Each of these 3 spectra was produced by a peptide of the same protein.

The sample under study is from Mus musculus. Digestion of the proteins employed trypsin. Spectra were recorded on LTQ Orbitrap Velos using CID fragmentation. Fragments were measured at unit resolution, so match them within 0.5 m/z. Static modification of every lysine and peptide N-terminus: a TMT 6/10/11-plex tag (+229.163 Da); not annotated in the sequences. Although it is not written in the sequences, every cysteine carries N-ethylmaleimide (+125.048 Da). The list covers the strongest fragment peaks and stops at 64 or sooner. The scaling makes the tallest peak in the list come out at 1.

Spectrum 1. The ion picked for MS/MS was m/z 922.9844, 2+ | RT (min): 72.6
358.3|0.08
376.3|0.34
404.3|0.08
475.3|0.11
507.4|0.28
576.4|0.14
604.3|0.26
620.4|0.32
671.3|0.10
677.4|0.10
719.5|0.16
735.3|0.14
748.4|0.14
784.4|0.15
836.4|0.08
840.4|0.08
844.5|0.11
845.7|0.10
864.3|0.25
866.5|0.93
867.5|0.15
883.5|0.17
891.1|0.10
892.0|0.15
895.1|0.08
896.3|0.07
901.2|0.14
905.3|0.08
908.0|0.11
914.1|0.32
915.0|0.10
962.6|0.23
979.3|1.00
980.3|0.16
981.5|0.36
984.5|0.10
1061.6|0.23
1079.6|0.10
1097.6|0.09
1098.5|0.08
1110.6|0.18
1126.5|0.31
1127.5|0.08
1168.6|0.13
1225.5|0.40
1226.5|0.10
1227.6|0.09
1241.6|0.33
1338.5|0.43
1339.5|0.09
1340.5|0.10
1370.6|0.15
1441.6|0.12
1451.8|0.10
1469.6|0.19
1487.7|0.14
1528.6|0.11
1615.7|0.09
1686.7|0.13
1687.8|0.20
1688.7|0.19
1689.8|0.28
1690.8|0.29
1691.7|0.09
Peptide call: SSAEMEDFVLMK
Confidence: high, 99%
Competing matches: none
Assigned peaks: 979.3 -> b7 | 866.5 -> y5 | 1338.5 -> b10 | 1225.5 -> b9 | 981.5 -> y6 | 376.3 -> y1 | 1241.6 -> y8 | 620.4 -> y3 | 914.1 -> precursor-H2O^2+ | 1126.5 -> b8 | 507.4 -> y2 | 604.3 -> b4 | 864.3 -> b6 | 1469.6 -> b11 | 1110.6 -> y7 | 980.3 -> b7 13C | 719.5 -> y4 | 867.5 -> y5 13C | 1370.6 -> y9 | 735.3 -> b5 | 1441.6 -> y10 | 1528.6 -> y11 | 475.3 -> b3 | 1226.5 -> b9 13C | 1339.5 -> b10 13C | 404.3 -> b2 | 1127.5 -> b8 13C | 358.3 -> y1-H2O | 836.4 -> a6

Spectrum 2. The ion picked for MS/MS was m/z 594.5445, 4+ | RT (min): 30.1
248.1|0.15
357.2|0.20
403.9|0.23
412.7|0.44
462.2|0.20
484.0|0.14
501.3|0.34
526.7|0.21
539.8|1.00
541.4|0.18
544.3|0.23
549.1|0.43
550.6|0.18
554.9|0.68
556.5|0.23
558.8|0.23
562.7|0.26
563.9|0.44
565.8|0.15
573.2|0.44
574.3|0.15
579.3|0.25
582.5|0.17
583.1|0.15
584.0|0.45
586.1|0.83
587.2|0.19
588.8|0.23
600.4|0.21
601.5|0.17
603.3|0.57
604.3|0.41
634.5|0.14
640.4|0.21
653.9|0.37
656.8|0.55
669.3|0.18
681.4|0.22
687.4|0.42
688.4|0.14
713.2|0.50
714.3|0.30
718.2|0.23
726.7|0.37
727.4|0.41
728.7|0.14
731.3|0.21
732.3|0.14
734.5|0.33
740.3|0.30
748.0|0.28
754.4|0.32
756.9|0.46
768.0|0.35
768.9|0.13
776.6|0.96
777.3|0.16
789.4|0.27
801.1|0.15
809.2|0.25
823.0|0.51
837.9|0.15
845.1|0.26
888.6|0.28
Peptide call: SLAVSHVCQCHQGELER
Confidence: high, 99%
Competing matches: none
Assigned peaks: 776.6 -> y11^2+ | 603.3 -> y5 | 823.0 -> b11^2+ | 563.9 -> y12^3+ | 412.7 -> b6^2+ | 549.1 -> y8^2+ or b11^3+ | 687.4 -> b5 | 653.9 -> b14^3+ | 726.7 -> y10^2+ | 501.3 -> b3 | 734.5 -> b16^3+ | 754.4 -> b10^2+ | 888.6 -> y13^2+ | 845.1 -> y12^2+ | 731.3 -> y6 | 600.4 -> b4 | 640.4 -> b9^2+ | 669.3 -> b5-H2O | 688.4 -> b5 13C

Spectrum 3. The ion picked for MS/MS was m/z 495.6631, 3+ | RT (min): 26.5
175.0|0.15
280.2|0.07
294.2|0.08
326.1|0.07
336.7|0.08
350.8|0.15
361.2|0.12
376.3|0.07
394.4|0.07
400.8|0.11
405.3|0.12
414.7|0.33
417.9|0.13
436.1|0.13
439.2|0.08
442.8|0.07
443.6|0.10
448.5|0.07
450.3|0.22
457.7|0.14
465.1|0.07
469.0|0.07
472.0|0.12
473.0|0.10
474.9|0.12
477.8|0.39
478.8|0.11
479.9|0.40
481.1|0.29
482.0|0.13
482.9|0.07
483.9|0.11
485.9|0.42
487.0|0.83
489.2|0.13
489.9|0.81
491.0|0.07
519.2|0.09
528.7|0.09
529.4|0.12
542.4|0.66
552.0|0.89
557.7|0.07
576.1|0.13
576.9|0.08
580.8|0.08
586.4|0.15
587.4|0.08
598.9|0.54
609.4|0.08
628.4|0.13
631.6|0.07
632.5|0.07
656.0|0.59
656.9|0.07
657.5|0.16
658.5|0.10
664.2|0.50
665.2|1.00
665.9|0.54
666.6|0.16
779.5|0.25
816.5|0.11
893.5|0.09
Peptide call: KLQAALINR
Confidence: high, 99%
Competing matches: none
Assigned peaks: 489.9 -> precursor-H2O^3+ | 542.4 -> b6^2+ | 656.0 -> b8^2+ | 598.9 -> b7^2+ | 485.9 -> b5^2+ | 414.7 -> b3^2+ | 657.5 -> y6 | 586.4 -> y5 | 350.8 -> b2^2+ | 175.0 -> y1 | 294.2 -> y5^2+ or b1^2+

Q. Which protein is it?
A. Golgb1 protein (Golgb1, B2RWW2).